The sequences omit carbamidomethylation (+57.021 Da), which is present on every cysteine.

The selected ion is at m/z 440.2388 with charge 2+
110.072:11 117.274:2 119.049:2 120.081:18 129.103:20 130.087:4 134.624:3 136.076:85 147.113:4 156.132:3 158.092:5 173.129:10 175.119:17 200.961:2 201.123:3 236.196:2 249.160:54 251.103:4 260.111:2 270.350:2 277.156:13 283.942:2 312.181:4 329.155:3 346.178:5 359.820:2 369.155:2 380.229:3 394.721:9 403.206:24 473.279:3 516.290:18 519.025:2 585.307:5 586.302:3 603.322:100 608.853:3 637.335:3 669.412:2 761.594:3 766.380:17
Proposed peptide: LYSLGNGR 99%
Theoretical neutral mass: 878.4610 Da
Precursor error: +2.3 ppm
Bond coverage: 5 of 7
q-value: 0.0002
Source protein: 2',3'-cyclic-nucleotide 3'-phosphodiesterase (CNP, P09543)
Position in protein: 372-379
Observed mass: 878.463 Da
Ions assigned: 175.119 (y1); 403.206 (y4); 516.290 (y5); 603.322 (y6); 766.380 (y7); 277.156 (b2); 158.092 (y1-NH3); 329.155 (y3-NH3); 585.307 (y6-H2O); 249.160 (a2); 173.129 (SL-CO internal); 201.123 (SL internal); 251.103 (YS internal); 136.076 (Imm-Y)

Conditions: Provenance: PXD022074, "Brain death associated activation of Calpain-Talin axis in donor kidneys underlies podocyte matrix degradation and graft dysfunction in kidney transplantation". The biological source of the sample is Homo sapiens. Conditions of this sample: run type: fraction series; material: kidney cortex biopsy, pooled; fraction: gel slice 15. For digestion, trypsin was used. Acquisition instrument: Q Exactive HF.